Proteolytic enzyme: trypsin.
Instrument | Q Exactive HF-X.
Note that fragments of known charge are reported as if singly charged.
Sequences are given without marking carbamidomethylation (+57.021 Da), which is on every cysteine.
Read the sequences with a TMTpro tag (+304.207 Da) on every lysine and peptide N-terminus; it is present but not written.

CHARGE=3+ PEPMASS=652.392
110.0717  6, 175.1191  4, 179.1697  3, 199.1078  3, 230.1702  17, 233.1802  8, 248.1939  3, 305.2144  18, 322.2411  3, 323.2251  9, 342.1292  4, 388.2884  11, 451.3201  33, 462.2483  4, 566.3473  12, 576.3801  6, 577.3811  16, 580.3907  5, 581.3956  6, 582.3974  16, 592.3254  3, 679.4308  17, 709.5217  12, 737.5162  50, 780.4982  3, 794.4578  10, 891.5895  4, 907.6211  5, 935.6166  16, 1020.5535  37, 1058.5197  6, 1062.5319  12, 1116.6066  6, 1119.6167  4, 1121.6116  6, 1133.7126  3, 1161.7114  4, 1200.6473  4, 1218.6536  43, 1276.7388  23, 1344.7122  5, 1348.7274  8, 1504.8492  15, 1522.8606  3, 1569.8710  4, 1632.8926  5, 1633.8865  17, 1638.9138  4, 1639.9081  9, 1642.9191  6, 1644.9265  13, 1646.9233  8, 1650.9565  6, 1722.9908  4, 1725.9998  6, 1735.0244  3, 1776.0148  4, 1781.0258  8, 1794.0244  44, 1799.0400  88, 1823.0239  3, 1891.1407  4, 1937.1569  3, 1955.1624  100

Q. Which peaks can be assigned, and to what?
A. whole tag = 305.2144, int. PED = 342.1292, y1 = 451.3201, y2 = 566.3473, y3 = 679.4308, a1 = 709.5217, b1 = 737.5162, y4 = 794.4578, a3 = 907.6211, b3 = 935.6166, y6 = 1020.5535, a5 = 1133.7126, b5 = 1161.7114, y8-18 = 1200.6473, y8 = 1218.6536, b6 = 1276.7388, b8 = 1504.8492, p = 1955.1624

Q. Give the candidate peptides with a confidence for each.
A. KPTPEDLDK
How sure: 99%
Not ruled out: n/a

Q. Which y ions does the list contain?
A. y1, y2, y3, y4, y6 and y8.

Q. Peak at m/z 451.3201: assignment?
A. The ion y1 accounts for m/z 451.3201: the last residue (K), charge 1+.